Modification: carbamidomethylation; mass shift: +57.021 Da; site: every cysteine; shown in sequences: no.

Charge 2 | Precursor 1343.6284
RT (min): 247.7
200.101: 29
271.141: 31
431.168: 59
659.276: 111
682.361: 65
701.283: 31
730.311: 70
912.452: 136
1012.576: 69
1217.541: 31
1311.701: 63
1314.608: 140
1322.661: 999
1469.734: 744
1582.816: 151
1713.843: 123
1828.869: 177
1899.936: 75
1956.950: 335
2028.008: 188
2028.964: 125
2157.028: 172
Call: AQACVEAGADMIFPEAITELQMYK (99%)
Molecular formula: C117H184N28O38S3 | Calculated mass: 2685.2488 Da | Share of listed intensity explained: 89% | Bonds covered: 14 of 23 | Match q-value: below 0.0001 | Protein: 2-methylisocitrate lyase (prpB, Q88KF6) | Residues: 175-198 | Order not fixed by the main ion series: A1-Q2, P14-I17, T18-E19, L20-K24
Assignments:
* 682.36 = y5
* 912.45 = y7
* 1322.66 = y11
* 1469.73 = y12
* 1582.82 = y13
* 1713.84 = y14
* 1828.87 = y15
* 1899.94 = y16
* 1956.95 = y17
* 2028.01 = y18
* 2157.03 = y19
* 200.10 = b2
* 271.14 = b3
* 431.17 = b4
* 659.28 = b6
* 730.31 = b7
* 1217.54 = b12

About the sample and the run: organism=Pseudomonas putida KT2440. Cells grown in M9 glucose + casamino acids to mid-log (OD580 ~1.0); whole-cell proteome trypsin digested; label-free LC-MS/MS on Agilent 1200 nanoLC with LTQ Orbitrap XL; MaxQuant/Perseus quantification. Conditions of this sample: strain: PaW85 (KT2440 isogenic); material: whole cells; genotype: wild type; medium: M9 glucose + casamino acids; time: mid-log phase. Protease for the digest: trypsin. Spectrometer: LTQ Orbitrap XL.